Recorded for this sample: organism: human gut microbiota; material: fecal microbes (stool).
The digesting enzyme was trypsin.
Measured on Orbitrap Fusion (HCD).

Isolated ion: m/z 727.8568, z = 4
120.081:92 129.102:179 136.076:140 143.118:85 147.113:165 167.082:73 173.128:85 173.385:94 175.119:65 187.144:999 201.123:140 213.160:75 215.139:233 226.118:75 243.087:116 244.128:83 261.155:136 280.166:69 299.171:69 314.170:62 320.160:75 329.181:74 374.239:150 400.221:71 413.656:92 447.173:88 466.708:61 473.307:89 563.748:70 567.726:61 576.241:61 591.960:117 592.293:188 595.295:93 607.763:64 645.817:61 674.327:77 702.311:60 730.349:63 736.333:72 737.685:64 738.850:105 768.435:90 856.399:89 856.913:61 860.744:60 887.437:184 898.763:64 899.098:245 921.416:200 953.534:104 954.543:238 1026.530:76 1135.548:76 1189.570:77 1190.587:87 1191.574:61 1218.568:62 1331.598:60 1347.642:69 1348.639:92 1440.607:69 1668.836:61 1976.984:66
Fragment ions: 147.11 -> y1 +K | 261.16 -> y2 +N | 374.24 -> y3 +I | 473.31 -> y4 +V | 768.44 -> y7 +SHA | 595.30 -> y10++ +YEE | 645.82 -> y11++ +T | 1347.64 -> y12 +G | 674.33 -> y12++ | 738.85 -> y13++ +E | 887.44 -> y16++ +PSI | 591.96 -> y16+++ | 860.74 -> y25+++ | 898.76 -> y26+++ +N | 215.14 -> b2 +TL | 329.18 -> b3 +N | 400.22 -> b4 +A | 1135.55 -> b12 | 129.10 -> y1-H2O | 244.13 -> y2-NH3 | 187.14 -> a2 | 173.13 -> SI-CO internal | 201.12 -> SI internal | 213.16 -> VI internal | 226.12 -> GAP internal | 299.17 -> LNA internal | 136.08 -> imm Y | 592.29 -> y16+++ 13C | 1348.64 -> y12 13C
Candidates:
* TLNALADHGNGAPSIEGTYEESHAVINK (99%)
PTMs: none
Elemental formula: C124H194N36O45
Theoretical neutral mass: 2907.3999 Da
Precursor mass error: -0.6 ppm
Bond coverage: 13 of 27
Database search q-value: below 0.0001